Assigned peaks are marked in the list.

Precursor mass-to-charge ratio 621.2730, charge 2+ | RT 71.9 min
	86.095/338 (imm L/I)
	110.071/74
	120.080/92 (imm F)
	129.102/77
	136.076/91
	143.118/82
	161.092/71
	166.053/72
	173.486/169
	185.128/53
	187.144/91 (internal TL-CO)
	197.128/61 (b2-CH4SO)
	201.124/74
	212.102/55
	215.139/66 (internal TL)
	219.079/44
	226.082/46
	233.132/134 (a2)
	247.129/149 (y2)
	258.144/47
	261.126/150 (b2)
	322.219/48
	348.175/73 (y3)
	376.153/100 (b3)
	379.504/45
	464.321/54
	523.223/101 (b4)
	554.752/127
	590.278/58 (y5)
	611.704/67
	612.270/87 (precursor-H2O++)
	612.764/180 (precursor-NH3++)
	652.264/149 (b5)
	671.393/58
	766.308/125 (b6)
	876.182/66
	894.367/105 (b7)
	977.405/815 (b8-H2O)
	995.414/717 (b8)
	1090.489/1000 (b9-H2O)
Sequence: M(ox)LDFENQTLD - confident
Modified residues: oxidation on M1; Chemical formula: C52H80N12O21S; Calculated mass: 1240.5282 Da; Precursor mass error: +2.6 ppm; Intensity explained: 76%; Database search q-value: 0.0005; From protein: Caprin-1 (CAPRIN1, Q14444); Protein positions: 377-386; Protein's organism: Homo sapiens

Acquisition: Species: Homo sapiens. Sample details: run type: fraction series; strain: SK-N-MC expressing HLA-A*02:01; material: cells; health: Ewing sarcoma; treatment: untreated; extract: HLA class I peptides (bb7.2 immunoprecipitation); fraction: 2. The peptides were not produced by a protease digestion step. MS used: Orbitrap Fusion.